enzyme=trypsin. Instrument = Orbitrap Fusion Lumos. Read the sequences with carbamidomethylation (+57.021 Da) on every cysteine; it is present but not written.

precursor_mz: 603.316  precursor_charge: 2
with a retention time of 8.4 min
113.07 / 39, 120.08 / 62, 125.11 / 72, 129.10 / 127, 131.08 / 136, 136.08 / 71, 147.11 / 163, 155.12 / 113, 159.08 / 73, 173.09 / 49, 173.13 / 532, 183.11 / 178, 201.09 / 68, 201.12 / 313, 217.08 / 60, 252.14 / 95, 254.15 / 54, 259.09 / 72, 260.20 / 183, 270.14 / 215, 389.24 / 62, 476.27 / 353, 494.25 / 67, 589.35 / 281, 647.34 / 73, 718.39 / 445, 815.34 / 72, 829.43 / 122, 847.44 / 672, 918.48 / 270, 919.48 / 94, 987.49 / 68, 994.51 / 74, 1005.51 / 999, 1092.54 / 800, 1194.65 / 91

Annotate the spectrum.
147.11 [y1 +K], 260.20 [y2 +I], 389.24 [y3 +E], 476.27 [y4 +S], 589.35 [y5 +L], 718.39 [y6 +E], 847.44 [y7 +E], 918.48 [y8 +A], 1005.51 [y9 +S], 1092.54 [y10 +S], 201.12 [b2 +LS], 129.10 [y1-H2O], 829.43 [y7-H2O], 987.49 [y9-H2O], 494.25 [y9-H2O++], 183.11 [b2-H2O], 270.14 [b3-H2O], 173.13 [a2], 131.08 [internal SA-CO], 159.08 [internal SA], 173.09 [internal AE-CO], 201.09 [internal AE], 217.08 [internal SE], 259.09 [internal EE]

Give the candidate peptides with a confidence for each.
LSSAEELSEIK (99%)

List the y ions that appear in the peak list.
y1, y2, y3, y4, y5, y6, y7, y8, y9 and y10.

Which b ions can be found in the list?
b2.